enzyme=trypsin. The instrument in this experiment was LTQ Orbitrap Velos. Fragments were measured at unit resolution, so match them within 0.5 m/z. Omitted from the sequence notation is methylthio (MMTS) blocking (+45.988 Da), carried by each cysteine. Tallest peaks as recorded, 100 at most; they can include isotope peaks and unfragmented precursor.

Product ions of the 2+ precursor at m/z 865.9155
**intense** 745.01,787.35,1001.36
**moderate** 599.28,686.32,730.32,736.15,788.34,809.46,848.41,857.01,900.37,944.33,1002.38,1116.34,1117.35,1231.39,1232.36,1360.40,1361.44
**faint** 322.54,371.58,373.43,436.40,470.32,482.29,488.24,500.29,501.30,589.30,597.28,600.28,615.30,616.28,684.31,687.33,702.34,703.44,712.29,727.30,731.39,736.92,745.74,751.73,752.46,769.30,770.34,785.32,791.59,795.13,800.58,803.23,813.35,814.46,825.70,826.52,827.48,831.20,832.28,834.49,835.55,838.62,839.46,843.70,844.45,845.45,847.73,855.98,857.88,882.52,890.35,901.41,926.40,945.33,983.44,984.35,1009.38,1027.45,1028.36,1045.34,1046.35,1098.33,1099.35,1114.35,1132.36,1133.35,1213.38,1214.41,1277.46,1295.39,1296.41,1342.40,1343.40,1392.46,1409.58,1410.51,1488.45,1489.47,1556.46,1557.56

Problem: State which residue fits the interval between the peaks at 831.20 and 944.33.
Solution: The spacing of 113.13 matches leucine or isoleucine (L/I), whose residue mass is 113.08.

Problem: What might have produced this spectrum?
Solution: IEKEDDTLTSYNFR (confidence 99%)

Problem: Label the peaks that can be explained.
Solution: 482.29 [b4-H2O]; 500.29 [b4]; 501.30 [b4 iso1]; 599.28 [y4]; 600.28 [y4 iso1]; 615.30 [b5]; 686.32 [y5]; 687.33 [y5 iso1]; 702.34 [a6]; 712.29 [b6-H2O]; 730.32 [b6]; 731.39 [b6 iso1]; 745.01 [y12²⁺]; 787.35 [y6]; 788.34 [y6 iso1]; 800.58 [y13-H2O²⁺]; 803.23 [a7]; 809.46 [y13²⁺]; 813.35 [b7-H2O]; 814.46 [b7-NH3]; 831.20 [b7]; 832.28 [b7 iso1]; 857.01 [p-H2O²⁺]; 900.37 [y7]; 901.41 [y7 iso1]; 926.40 [b8-H2O]; 944.33 [b8]; 945.33 [b8 iso1]; 983.44 [y8-H2O]; 1001.36 [y8]; 1002.38 [y8 iso1]; 1027.45 [b9-H2O]; 1045.34 [b9]; 1046.35 [b9 iso1]; 1098.33 [y9-H2O]; 1114.35 [b10-H2O]; 1116.34 [y9]; 1117.35 [y9 iso1]; 1132.36 [b10]; 1133.35 [b10 iso1]; 1213.38 [y10-H2O]; 1231.39 [y10]; 1232.36 [y10 iso1]; 1295.39 [b11]; 1296.41 [b11 iso1]; 1342.40 [y11-H2O]; 1343.40 [y11-NH3]; 1360.40 [y11]; 1361.44 [y11 iso1]

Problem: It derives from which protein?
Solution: Apolipophorins (BEMITA_LOCUS5570, A0A9P0F084), residues 986 to 999 (shared; other genes: 1).

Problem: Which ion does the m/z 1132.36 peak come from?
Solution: m/z: 1132.36 | Ion: b10 | Description: the first 10 residues (IEKEDDTLTS), charge 1+